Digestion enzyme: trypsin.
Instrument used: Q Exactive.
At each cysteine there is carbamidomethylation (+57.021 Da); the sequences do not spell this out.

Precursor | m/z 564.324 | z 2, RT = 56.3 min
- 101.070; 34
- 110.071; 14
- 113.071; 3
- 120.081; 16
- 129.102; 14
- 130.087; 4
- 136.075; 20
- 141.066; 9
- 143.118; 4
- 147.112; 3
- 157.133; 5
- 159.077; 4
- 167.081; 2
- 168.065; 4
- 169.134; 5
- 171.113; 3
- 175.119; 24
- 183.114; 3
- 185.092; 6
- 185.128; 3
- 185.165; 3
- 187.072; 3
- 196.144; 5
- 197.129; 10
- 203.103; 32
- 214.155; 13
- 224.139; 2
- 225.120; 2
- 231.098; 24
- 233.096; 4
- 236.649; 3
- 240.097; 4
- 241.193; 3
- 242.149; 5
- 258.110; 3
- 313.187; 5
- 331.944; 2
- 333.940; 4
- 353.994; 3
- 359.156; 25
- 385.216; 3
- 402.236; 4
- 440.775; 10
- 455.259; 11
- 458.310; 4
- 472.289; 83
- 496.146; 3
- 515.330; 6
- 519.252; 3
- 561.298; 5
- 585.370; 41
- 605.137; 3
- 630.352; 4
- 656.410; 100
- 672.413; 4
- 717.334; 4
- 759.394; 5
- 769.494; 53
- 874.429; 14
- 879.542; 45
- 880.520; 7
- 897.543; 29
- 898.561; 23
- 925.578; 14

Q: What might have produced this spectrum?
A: TEQLALPTVR
Match probability: 0.99

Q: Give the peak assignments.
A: {"656.410": "y6", "472.289": "y4", "769.494": "y7", "879.542": "y8-H2O", "585.370": "y5", "101.070": "imm Q", "203.103": "a2", "897.543": "y8", "359.156": "b3", "231.098": "b2", "175.119": "y1", "214.155": "int QL-CO", "455.259": "y4-NH3", "880.520": "y8-NH3", "157.133": "int LA-CO", "313.187": "int QLA", "242.149": "int QL", "240.097": "int EQ-H2O", "185.128": "int LA", "258.110": "int EQ"}

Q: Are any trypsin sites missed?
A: Zero.

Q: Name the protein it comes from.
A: CG6332 protein (Theg, Q9VD59), residues 106 to 115.

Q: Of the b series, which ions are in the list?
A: b2 and b3.

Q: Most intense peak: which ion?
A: The peak at m/z 656.410 is y6: the last 6 residues (ALPTVR), charge 1+.